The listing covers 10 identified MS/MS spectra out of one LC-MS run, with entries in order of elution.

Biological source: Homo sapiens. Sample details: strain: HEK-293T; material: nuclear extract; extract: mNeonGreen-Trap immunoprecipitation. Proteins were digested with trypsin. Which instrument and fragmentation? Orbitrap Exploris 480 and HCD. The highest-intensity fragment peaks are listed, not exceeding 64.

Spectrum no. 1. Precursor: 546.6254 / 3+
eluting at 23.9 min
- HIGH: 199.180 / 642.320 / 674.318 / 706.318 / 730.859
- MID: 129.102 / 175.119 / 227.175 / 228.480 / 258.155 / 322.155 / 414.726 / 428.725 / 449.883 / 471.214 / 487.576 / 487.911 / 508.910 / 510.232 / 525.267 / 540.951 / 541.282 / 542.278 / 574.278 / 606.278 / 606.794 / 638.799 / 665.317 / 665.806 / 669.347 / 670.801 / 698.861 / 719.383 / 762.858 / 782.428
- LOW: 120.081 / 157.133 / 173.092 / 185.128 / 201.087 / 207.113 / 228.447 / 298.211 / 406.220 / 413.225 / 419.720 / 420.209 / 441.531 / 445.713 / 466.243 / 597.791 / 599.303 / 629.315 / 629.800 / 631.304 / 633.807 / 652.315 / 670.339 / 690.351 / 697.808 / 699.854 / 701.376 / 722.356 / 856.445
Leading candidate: SFRQLSHLQQHTR
Confidence in the match: 0.90
PTMs: none; Cleavages seen: 6 of 12
Peak annotations: 175.119 (y1), 413.225 (y3), 207.113 (y3++), 541.282 (y4), 669.347 (y5), 782.428 (y6), 719.383 (b6), 856.445 (b7), 428.725 (b7++), 258.155 (y2-H2O), 652.315 (y5-NH3), 701.376 (b6-H2O), 419.720 (b7-H2O++), 420.209 (b7-NH3++), 540.951 (precursor-NH3+++), 120.081 (imm. F)

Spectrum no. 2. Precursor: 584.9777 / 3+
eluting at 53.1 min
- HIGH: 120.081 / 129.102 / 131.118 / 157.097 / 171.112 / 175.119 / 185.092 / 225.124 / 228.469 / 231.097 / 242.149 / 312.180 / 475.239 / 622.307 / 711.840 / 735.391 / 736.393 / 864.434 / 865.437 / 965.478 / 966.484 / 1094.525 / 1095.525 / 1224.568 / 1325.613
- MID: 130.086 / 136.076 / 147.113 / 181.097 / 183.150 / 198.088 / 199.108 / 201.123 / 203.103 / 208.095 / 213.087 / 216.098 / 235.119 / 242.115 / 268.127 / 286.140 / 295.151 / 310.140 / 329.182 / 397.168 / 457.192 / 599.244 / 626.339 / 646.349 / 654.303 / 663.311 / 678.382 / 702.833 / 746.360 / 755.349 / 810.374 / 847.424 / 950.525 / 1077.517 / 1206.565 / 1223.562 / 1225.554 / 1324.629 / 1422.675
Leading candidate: GTTEIGMIGSKPFSTVK
Confidence in the match: 0.90
PTMs: none; Cleavages seen: 4 of 16
Peak annotations: 147.113 (y1), 678.382 (y6), 950.525 (y9), 626.339 (y12++), 129.102 (y1-H2O), 130.086 (y1-NH3), 242.115 (b3-H2O), 120.081 (imm. F)
Probable second peptide in the scan: IQSPTEETEIFYHR, charge 3, m/z 583.95; its peaks: 175.119 (y1), 242.149 (b2), 312.180 (y2), 329.182 (b3), 475.239 (y3), 622.307 (y4), 735.391 (y5), 864.434 (y6), 965.478 (y7), 1094.525 (y8), 1223.562 (y9)

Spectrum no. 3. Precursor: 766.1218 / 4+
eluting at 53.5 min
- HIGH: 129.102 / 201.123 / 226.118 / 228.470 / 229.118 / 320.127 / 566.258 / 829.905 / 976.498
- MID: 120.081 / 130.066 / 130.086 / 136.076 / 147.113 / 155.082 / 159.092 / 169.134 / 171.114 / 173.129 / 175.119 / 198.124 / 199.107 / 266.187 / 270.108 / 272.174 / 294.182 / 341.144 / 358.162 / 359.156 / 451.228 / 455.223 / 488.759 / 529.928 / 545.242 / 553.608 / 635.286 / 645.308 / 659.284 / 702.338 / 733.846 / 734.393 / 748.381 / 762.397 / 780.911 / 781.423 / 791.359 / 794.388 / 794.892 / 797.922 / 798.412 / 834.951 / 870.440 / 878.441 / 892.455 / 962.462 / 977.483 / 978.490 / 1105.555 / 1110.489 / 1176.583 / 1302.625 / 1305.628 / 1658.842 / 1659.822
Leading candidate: TPAQLAGHM(+15.99)QTHLGGAAPPVPGDAPQPQPTC
Confidence in the match: 0.90
PTMs: oxidation on M9; Cleavages seen: 8 of 30
Peak annotations: 320.127 (y3), 545.242 (y5), 1110.489 (y11), 199.107 (b2), 645.308 (b12++), 794.388 (b16++), 529.928 (b16+++), 829.905 (b17++), 553.608 (b17+++), 878.441 (b18++), 976.498 (b20++), 171.114 (a2), 270.108 (int PGD), 294.182 (int PPV), 341.144 (int PGDA), 451.228 (int PQPQ), 566.258 (int PGDAPQ), 794.892 (b16++ M+1)

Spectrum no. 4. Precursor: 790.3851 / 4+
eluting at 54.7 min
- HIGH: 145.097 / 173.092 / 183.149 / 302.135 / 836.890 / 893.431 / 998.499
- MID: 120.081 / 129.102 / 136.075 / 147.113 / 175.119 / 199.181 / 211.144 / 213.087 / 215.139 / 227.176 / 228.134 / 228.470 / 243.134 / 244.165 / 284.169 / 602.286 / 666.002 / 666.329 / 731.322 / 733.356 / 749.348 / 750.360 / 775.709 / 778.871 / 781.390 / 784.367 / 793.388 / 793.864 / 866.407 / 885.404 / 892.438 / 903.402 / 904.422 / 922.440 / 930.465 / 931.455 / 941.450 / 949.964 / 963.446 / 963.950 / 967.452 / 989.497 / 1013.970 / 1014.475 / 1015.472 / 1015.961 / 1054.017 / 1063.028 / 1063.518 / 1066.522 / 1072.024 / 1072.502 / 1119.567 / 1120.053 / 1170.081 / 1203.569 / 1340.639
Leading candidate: TAELSGSSSTLEPIISSSAHHVTTVNSTNCK
Confidence in the match: 0.99
PTMs: none; Cleavages seen: 15 of 30
Peak annotations: 147.113 (y1), 866.407 (y8), 967.452 (y9), 1066.522 (y10), 1203.569 (y11), 602.286 (y11++), 1340.639 (y12), 836.890 (y16++), 893.431 (y17++), 949.964 (y18++), 998.499 (y19++), 666.002 (y19+++), 1063.028 (y20++), 1119.567 (y21++), 1170.081 (y22++), 173.092 (b2), 302.135 (b3), 129.102 (y1-H2O), 784.367 (y15-H2O++), 941.450 (y18-NH3++), 989.497 (y19-H2O++), 1054.017 (y20-H2O++), 903.402 (b10-H2O), 145.097 (a2), 183.149 (int PI-CO), 199.181 (int II-CO), 211.144 (int PI), 215.139 (int TL), 227.176 (int II), 243.134 (int EL)

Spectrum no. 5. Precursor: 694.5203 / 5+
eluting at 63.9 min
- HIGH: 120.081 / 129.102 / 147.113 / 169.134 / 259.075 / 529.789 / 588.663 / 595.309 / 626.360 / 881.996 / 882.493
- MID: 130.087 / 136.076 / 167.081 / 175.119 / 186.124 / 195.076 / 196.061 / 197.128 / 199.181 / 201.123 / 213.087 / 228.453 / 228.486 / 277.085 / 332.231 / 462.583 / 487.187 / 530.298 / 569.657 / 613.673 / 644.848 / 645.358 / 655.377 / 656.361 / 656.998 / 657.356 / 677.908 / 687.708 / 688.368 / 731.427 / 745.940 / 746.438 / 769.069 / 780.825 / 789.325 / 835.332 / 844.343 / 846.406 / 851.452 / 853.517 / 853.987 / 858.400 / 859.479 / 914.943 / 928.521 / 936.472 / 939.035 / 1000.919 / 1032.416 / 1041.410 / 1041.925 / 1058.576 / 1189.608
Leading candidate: EM(+15.99)IDPDKFCSLCHATFNDPVMAQQHYVGKK
Confidence in the match: 0.90
PTMs: oxidation on M2; Cleavages seen: 9 of 29
Peak annotations: 147.113 (y1), 332.231 (y3), 731.427 (y6), 859.479 (y7), 1058.576 (y9), 529.789 (y9++), 1189.608 (y10), 595.309 (y10++), 644.848 (y11++), 462.583 (y12+++), 277.085 (b2), 129.102 (y1-H2O), 130.087 (y1-NH3), 213.087 (b2-CH4SO), 259.075 (b2-H2O), 487.187 (b4-H2O), 120.081 (imm. F), 136.076 (imm. Y)

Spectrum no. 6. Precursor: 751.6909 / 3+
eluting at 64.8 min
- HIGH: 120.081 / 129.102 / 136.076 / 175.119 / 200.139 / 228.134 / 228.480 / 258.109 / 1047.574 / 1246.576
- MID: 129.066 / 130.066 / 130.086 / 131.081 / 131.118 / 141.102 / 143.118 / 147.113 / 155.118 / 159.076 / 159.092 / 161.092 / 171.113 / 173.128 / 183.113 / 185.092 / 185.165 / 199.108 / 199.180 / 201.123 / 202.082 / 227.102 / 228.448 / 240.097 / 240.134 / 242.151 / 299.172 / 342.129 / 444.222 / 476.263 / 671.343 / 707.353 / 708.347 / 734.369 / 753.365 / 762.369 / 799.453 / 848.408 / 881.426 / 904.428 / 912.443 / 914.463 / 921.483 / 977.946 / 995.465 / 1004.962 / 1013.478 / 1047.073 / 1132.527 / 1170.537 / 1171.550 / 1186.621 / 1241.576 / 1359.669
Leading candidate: NLAMEATYINHNFSQQCLR
Confidence in the match: 0.99
PTMs: none; Cleavages seen: 10 of 18
Peak annotations: 175.119 (y1), 734.369 (y6), 881.426 (y7), 995.465 (y8), 1132.527 (y9), 1246.576 (y10), 1359.669 (y11), 912.443 (y15++), 977.946 (y16++), 1013.478 (y17++), 228.134 (b2), 299.172 (b3), 753.365 (y12-NH3++), 1004.962 (y17-NH3++), 1241.576 (b11-NH3), 200.139 (a2), 120.081 (imm. F), 136.076 (imm. Y)

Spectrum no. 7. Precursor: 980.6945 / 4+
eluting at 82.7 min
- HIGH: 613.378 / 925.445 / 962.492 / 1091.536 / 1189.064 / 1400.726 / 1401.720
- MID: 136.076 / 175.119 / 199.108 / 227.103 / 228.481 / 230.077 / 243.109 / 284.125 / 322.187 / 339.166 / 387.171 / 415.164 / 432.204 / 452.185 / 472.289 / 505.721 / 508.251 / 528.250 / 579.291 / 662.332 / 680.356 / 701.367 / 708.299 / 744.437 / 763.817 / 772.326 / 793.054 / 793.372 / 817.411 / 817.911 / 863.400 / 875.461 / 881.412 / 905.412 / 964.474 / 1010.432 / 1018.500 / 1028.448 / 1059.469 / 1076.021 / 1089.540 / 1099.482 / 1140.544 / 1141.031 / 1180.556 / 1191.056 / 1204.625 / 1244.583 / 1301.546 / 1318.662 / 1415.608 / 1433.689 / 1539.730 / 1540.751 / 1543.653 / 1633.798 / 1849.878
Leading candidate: ALHGEATNSM(+15.99)ASDNQPEGMISESLDNLESMMPNKVR
Confidence in the match: 0.99
PTMs: oxidation on M10; Cleavages seen: 21 of 35
Peak annotations: 175.119 (y1), 613.378 (y5), 875.461 (y7), 962.492 (y8), 1091.536 (y9), 1204.625 (y10), 1318.662 (y11), 1433.689 (y12), 1633.798 (y14), 817.411 (y14++), 1849.878 (y16), 925.445 (y16++), 1076.021 (y19++), 1140.544 (y20++), 1189.064 (y21++), 793.054 (y21+++), 322.187 (b3), 508.251 (b5), 579.291 (b6), 881.412 (b9), 1028.448 (b10), 1099.482 (b11), 1301.546 (b13), 708.299 (b14++), 1543.653 (b15), 772.326 (b15++), 1180.556 (y21-NH3++), 1244.583 (y22-NH3++), 662.332 (b7-H2O), 863.400 (b9-H2O), 432.204 (b9-H2O++), 1010.432 (b10-H2O), 505.721 (b10-H2O++), 763.817 (b15-NH3++), 199.108 (int PE-CO), 227.103 (int PE), 230.077 (int DN), 243.109 (int NQ), 284.125 (int PEG), 415.164 (int PEGM), 528.250 (int PEGMI), 817.911 (y14++ M+1)
Probable second peptide in the scan: ADHQPLTEASYVNLPTIALCNTDSPLR, charge 3, m/z 980.49; its peaks: 472.289 (y4), 905.412 (y8), 1018.500 (y9), 1089.540 (y10), 1400.726 (y13)

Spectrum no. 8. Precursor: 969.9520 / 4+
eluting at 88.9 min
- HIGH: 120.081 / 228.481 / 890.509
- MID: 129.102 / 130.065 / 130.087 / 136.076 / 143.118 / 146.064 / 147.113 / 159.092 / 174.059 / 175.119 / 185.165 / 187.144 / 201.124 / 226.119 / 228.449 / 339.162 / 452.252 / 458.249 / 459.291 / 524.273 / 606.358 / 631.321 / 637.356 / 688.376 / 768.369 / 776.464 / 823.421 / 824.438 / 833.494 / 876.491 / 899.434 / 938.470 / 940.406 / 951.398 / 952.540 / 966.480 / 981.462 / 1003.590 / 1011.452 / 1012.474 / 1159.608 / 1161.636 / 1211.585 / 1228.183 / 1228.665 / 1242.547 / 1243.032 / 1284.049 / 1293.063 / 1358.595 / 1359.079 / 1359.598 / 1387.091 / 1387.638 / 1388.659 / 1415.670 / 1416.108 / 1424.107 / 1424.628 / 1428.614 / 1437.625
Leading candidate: (+42.01)-MEEYAREPCPWRIVDDCGGAFTM(+15.99)GTIGGGIFQAIK
Confidence in the match: 0.85
Alternative assignments: (+42.01)-M(+15.99)EEYAREPCPWRIVDDCGGAFTMGTIGGGIFQAIK (confidence 0.05)
The site of the modification is ambiguous.
PTMs: acetylation on the N-terminus and oxidation on M23; Cleavages seen: 11 of 34
Peak annotations (first sequence): 147.113 (y1), 459.291 (y4), 606.358 (y5), 776.464 (y7), 833.494 (y8), 890.509 (y9), 1003.590 (y10), 174.059 (b1), 951.398 (b7), 1358.595 (b23++), 1387.091 (b24++), 1437.625 (b25++), 129.102 (y1-H2O), 130.087 (y1-NH3), 1428.614 (b25-H2O++), 146.064 (a1), 120.081 (imm. F), 136.076 (imm. Y), 159.092 (imm. W)

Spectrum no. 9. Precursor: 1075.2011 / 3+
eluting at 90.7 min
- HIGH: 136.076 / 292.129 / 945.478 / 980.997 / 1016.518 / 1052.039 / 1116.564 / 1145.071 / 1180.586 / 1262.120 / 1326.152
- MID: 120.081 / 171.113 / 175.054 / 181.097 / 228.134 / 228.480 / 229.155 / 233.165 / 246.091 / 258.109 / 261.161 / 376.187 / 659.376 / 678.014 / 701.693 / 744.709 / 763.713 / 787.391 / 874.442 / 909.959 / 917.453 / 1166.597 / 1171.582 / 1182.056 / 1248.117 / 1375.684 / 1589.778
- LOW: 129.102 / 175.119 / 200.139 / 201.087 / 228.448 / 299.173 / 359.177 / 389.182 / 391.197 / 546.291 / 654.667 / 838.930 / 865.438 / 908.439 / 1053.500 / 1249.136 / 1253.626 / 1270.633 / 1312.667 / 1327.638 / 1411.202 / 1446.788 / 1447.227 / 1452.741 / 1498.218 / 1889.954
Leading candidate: FLDVALLQEHSAQHSAAAAAAEGAYQVAACLP
Confidence in the match: 0.99
PTMs: none; Cleavages seen: 20 of 31
Peak annotations: 229.155 (y2), 261.161 (b2), 376.187 (b3), 546.291 (b5), 659.376 (b6), 1452.741 (b13), 838.930 (b15++), 874.442 (b16++), 909.959 (b17++), 1889.954 (b18), 945.478 (b18++), 980.997 (b19++), 1016.518 (b20++), 1052.039 (b21++), 1116.564 (b22++), 1145.071 (b23++), 1180.586 (b24++), 1262.120 (b25++), 1326.152 (b26++), 1375.684 (b27++), 1411.202 (b28++), 1498.218 (b30++), 865.438 (b16-H2O++), 1171.582 (b24-H2O++), 1253.626 (b25-NH3++), 233.165 (a2), 171.113 (int VA), 175.054 (int AC), 200.139 (int QV-CO), 201.087 (int AE), 228.134 (int QV), 246.091 (int AAC), 258.109 (int QE), 292.129 (int YQ), 299.173 (int QVA), 359.177 (int AACL), 391.197 (int YQV), 120.081 (imm. F), 136.076 (imm. Y)

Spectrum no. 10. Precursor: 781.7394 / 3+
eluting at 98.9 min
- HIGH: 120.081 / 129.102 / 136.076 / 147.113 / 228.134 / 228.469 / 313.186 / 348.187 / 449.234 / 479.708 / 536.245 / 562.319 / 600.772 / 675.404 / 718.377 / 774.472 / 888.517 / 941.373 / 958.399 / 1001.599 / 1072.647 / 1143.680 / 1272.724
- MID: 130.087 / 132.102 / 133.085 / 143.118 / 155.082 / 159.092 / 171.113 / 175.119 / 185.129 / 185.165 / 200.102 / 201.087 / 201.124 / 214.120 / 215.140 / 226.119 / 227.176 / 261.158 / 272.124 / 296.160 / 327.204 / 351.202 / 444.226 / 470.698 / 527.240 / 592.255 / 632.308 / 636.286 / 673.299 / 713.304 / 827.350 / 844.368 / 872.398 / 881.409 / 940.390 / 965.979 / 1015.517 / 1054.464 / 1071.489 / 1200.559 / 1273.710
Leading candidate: QALMDNGNNLEAALNVLLTSNK
Confidence in the match: 0.99
PTMs: none; Cleavages seen: 18 of 21
Peak annotations: 147.113 (y1), 261.158 (y2), 348.187 (y3), 449.234 (y4), 562.319 (y5), 675.404 (y6), 774.472 (y7), 888.517 (y8), 1001.599 (y9), 1072.647 (y10), 1143.680 (y11), 1272.724 (y12), 200.102 (b2), 313.186 (b3), 444.226 (b4), 673.299 (b6), 844.368 (b8), 958.399 (b9), 1071.489 (b10), 129.102 (y1-H2O), 130.087 (y1-NH3), 296.160 (b3-NH3), 713.304 (b7-NH3), 827.350 (b8-NH3), 940.390 (b9-H2O), 941.373 (b9-NH3), 1054.464 (b10-NH3), 185.129 (int AL), 201.087 (int EA), 214.120 (int NV), 215.140 (int LT), 227.176 (int LL), 228.134 (int NL), 272.124 (int EAA), 327.204 (int LNV)